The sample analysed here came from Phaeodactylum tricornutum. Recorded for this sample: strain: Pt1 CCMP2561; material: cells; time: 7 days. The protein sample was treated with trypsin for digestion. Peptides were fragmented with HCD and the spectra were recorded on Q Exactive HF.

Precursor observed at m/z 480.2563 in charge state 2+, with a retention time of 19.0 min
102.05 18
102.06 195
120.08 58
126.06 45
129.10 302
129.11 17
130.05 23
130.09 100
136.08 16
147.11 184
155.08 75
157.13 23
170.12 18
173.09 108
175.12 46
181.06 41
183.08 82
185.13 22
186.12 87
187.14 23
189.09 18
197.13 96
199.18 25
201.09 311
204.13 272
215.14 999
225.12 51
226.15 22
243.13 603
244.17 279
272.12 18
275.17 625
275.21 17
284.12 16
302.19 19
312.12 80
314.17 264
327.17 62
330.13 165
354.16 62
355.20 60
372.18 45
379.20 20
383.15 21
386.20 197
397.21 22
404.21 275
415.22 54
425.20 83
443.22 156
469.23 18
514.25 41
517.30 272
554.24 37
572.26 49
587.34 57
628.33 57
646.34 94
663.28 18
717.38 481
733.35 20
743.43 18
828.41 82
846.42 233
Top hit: IEAELEAGK 0.99
Molecular formula: C41H70N10O16; Matched intensity: 83%; Protein match: phosphopyruvate hydratase (PHATRDRAFT_56468, B7GEF2); Location: 459-467; Organism: Phaeodactylum tricornutum; Precursor neutral mass: 958.498 Da; Stretches of unproven order: none
Marked peaks: 147.11 is y(1); 204.13 is y(2); 275.17 is y(3); 404.21 is y(4); 517.30 is y(5); 646.34 is y(6); 717.38 is y(7); 846.42 is y(8); 243.13 is b(2); 314.17 is b(3); 443.22 is b(4); 129.10 is y(1)-H2O; 130.09 is y(1)-NH3; 186.12 is y(2)-H2O; 386.20 is y(4)-H2O; 628.33 is y(6)-H2O; 828.41 is y(8)-H2O; 225.12 is b(2)-H2O; 425.20 is b(4)-H2O; 215.14 is a(2); 415.22 is a(4); 173.09 is int(EA-CO); 183.08 is int(EA-H2O); 201.09 is int(EA); 312.12 is int(EAE-H2O); 330.13 is int(EAE); 354.16 is int(ELE-H2O); 372.18 is int(ELE); 102.06 is imm E